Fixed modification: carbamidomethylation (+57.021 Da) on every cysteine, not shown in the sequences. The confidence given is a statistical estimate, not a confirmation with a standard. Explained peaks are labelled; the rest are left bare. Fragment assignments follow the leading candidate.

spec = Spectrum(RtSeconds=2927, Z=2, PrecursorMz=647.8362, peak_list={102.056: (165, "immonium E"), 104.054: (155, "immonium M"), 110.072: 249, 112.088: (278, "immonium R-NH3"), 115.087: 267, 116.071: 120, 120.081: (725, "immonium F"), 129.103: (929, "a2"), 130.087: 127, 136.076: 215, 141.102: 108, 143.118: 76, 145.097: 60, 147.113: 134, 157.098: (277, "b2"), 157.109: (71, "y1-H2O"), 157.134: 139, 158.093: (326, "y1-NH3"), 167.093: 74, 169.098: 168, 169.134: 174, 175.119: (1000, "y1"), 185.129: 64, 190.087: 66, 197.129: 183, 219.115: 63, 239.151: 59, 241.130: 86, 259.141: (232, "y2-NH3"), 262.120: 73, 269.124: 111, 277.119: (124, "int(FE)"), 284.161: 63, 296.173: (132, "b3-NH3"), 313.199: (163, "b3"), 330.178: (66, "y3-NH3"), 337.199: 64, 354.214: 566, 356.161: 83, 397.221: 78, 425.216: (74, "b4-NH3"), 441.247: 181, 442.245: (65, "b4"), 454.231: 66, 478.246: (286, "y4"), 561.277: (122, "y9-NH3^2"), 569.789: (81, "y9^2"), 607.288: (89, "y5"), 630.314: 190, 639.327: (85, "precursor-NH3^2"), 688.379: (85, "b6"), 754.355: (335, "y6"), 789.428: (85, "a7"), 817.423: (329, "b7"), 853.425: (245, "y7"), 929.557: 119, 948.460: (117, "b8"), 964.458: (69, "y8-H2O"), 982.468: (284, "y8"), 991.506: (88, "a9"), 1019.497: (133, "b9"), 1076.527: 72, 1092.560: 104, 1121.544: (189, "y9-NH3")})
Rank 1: GVREVFEMATR, 0.99
Chemical formula: C55H91N17O17S | Calculated mass: 1293.6500 Da | Explained intensity: 64% | Precursor neutral mass: 1293.658 Da | Peptide ends: one end was not made by the enzyme | Residues whose order the peaks leave open: G1-V2

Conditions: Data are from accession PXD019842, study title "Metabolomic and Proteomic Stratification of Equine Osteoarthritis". Taxon: Equus caballus. The sample: material: synovial fluid; extract: ProteoMiner depleted. Protein digestion was performed with trypsin. The instrument in this experiment was Q Exactive.